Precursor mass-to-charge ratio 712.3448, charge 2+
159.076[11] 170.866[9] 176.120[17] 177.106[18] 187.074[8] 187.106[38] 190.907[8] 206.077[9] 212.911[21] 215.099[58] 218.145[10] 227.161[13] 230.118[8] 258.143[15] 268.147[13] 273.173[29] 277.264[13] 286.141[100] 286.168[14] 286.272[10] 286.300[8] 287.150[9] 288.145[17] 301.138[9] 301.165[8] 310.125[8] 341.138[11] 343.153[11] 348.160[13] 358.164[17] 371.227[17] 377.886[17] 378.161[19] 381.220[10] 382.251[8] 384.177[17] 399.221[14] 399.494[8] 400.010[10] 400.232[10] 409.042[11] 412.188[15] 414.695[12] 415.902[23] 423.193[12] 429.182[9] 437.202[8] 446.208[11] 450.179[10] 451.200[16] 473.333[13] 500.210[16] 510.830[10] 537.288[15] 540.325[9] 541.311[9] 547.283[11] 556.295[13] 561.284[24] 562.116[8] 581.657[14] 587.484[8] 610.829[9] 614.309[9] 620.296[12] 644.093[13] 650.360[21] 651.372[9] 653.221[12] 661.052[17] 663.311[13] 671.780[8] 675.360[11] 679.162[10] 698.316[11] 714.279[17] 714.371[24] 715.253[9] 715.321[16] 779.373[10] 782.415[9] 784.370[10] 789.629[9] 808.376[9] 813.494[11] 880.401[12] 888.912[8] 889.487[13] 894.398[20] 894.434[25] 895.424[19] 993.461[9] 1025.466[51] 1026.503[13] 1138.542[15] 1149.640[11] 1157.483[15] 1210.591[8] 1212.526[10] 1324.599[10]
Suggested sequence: VDALMDEINFTR (99%)
Modifications: none; Calculated mass: 1422.6813 Da; Share of listed intensity explained: 32%; Backbone bonds with an ion: 8 of 11; Measured neutral mass: 1422.675 Da; Order taken from the database: N9-R12
Peaks accounted for:
- a2, 187.11
- b2, 215.10
- a3, 258.14
- b3, 286.14
- DEI internal, 358.16
- a4, 371.23
- b4-H2O, 381.22
- b4, 399.22
- y4, 537.29
- y9-NH3^2, 561.28
- y5, 650.36
- y5 iso1, 651.37
- y6, 779.37
- y7, 894.43
- y7 iso1, 895.42
- y8, 1025.47
- y9, 1138.54
- y11, 1324.60

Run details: Proteolysis was carried out with trypsin.